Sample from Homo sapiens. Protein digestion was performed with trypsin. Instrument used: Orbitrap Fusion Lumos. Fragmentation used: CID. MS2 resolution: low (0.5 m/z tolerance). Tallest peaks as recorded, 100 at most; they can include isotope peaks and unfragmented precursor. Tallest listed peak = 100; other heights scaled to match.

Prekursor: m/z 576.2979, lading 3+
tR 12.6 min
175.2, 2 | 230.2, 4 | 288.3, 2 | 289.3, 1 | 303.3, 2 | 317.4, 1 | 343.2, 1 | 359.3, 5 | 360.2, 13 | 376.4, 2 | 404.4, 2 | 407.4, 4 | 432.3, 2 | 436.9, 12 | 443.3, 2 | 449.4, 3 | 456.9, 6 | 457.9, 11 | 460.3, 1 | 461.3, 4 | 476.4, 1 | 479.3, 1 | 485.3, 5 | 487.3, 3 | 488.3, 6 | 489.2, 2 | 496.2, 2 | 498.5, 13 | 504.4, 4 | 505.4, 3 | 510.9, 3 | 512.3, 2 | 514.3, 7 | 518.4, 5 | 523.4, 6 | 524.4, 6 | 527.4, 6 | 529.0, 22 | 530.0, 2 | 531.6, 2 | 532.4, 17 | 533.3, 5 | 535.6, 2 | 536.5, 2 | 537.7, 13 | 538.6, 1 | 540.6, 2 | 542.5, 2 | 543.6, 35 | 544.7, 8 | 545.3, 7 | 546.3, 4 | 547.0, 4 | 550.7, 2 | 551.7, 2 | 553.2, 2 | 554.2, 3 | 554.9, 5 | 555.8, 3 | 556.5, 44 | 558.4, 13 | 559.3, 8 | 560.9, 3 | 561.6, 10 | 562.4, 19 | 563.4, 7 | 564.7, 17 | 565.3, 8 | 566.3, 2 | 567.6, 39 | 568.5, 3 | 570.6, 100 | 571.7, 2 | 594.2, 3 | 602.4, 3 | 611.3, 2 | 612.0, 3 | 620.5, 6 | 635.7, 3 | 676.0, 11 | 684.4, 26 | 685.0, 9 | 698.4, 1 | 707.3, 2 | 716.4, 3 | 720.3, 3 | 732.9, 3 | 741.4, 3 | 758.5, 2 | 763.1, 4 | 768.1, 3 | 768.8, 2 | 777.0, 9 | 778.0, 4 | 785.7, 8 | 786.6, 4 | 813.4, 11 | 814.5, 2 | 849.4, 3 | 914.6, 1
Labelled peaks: 175.2 y1 +R, 360.2 y3 +NA, 532.4 y5 +GD, 716.4 y7 +PS, 813.4 y8 +P, 407.4 y8^2, 485.3 y9^2 +R, 620.5 y11^2 +NR, 685.0 y12^2 +E, 359.3 b1 +(+229.16)-E, 488.3 b2 +E, 602.4 b3 +N, 457.9 b5^2 +RR, 684.4 b10^2, 777.0 b12^2 +NA, 570.6 prec-18^3, 489.2 b2 isotope, 533.3 y5 isotope, 814.5 y8 isotope
Best match: (+229.16)-EENRRPPSGDNAR
Chance of being right: 99%
PTMs: a TMT 6/10/11-plex tag on the N-terminus | Calculated mass: 1725.8709 Da | Precursor error: +0.5 ppm | Intensity explained: 34% | Source protein: Elongin-A (ELOA, Q14241) | Observed mass: 1725.872 Da | Residues the ladder does not order: P7-S8, G9-D10, N11-A12